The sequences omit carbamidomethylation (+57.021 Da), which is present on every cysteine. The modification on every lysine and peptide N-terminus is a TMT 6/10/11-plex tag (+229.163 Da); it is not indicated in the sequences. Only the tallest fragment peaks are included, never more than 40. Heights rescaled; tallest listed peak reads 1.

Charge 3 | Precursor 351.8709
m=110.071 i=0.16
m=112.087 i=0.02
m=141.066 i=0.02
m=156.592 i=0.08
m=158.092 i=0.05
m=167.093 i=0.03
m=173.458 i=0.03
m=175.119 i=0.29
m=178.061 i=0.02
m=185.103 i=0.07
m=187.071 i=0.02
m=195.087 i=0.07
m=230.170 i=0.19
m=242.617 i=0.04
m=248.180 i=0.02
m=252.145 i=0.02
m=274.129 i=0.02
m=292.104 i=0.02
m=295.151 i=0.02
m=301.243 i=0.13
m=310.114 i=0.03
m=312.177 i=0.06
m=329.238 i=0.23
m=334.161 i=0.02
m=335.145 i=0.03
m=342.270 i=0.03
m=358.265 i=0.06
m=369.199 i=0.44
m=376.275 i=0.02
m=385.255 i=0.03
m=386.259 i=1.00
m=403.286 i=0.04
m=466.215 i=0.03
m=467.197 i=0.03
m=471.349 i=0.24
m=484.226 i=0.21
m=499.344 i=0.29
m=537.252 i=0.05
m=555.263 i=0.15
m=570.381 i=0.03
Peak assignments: 175.119 = y1 +R, 312.177 = y2 +H, 156.592 = y2^2, 369.199 = y3 +G, 185.103 = y3^2, 484.226 = y4 +D, 242.617 = y4^2, 555.263 = y5 +A, 329.238 = b1 +V, 386.259 = b2 +G, 499.344 = b3 +I, 570.381 = b4 +A, 158.092 = y1-NH3, 295.151 = y2-NH3, 466.215 = y4-H2O, 467.197 = y4-NH3, 537.252 = y5-H2O, 301.243 = a1, 358.265 = a2, 471.349 = a3, 167.093 = int GH-CO, 187.071 = int AD, 195.087 = int GH, 310.114 = int DGH, 110.071 = imm(H), 112.087 = imm(R-NH3), 230.170 = tag ion
Candidate sequences: {"VGIADGHR": "99%"}
Formula: C42[13C]4H77N14[15N]O13; Precursor mass error: -2.0 ppm; Cleavages seen: 7 of 7; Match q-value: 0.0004; Protein's organism: Homo sapiens; Neutral mass: 1052.591 Da

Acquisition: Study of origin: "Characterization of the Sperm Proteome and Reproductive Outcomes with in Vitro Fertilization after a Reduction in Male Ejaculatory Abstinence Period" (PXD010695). Taxonomy: Homo sapiens. The protein sample was treated with trypsin for digestion. The instrument in this experiment was Orbitrap Fusion; ions were fragmented by HCD.